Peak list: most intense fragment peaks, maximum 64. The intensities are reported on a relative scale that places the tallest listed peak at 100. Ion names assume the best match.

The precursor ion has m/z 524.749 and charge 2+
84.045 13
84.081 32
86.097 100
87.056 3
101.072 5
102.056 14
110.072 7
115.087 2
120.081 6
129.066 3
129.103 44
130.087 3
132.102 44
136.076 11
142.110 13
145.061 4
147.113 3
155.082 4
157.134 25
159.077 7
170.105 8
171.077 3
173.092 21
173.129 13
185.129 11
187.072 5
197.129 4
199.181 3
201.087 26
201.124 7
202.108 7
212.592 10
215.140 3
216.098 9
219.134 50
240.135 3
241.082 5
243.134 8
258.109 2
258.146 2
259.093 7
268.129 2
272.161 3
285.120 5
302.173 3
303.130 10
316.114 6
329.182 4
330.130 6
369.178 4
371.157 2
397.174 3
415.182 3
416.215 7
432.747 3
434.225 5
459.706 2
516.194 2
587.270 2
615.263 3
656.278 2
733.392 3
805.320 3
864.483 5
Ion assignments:
84.045  Imm-E-H2O
86.097  Imm-L/I
101.072  internal GA-CO
102.056  Imm-E
129.066  internal GA
132.102  y1
145.061  internal SG
159.077  internal AS
173.092  a2
187.072  internal EG
201.087  b2
201.124  y2-H2O
216.098  internal SGA
219.134  y2
241.082  internal EE-H2O
259.093  internal EE
272.161  y3-H2O
303.130  internal SGAS
316.114  internal EEG
329.182  y4-H2O
330.130  b3
415.182  internal EEGV
416.215  y5-H2O
434.225  y5
516.194  b5
587.270  a6
615.263  b6
Candidates:
1. AEEEGVSGASL	0.90
Elemental formula: C42H69N11O20 | Protein match: Pericentriolar material 1 protein (PCM1, Q15154) | Position in protein: 628-638 | Protein's organism: Homo sapiens

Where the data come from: The origin of the sample is Homo sapiens. Sample details: strain: HAP1; material: cultured cells; extract: HLA class I immunopeptides (W6/32 immunoprecipitation). A protease was not used on the sample before the peptides were measured. Instrument = Q Exactive HF; fragmentation = HCD.